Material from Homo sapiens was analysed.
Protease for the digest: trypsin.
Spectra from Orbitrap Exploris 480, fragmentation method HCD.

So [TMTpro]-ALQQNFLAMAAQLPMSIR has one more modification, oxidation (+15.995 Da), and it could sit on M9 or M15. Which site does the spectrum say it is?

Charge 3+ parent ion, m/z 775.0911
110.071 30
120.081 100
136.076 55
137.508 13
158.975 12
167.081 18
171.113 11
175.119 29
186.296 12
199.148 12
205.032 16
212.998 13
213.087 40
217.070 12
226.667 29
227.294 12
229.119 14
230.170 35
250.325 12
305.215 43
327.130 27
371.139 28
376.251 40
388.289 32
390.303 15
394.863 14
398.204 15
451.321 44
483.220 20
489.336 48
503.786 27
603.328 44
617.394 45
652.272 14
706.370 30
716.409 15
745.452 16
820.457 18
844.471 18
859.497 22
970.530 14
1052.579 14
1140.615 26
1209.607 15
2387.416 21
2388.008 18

There is a fit between y5 at 603.328, y6 at 716.409 and y7 at 844.471 and M9, and none between y5 at 603.328, y6 at 716.409 and y7 at 844.471 and M15. The site turns out to be M9: [TMTpro]-ALQQNFLAM[Oxidation]AAQLPMSIR.

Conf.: very high, 99%
Fragment assignments:
imm(F)	120.081
y1	175.119
intact tag	305.215
b1	376.251
b2	489.336
y5	603.328
b3	617.394
y6	716.409
b4	745.452
y7	844.471
b5	859.497
y11-CH4SO	1140.615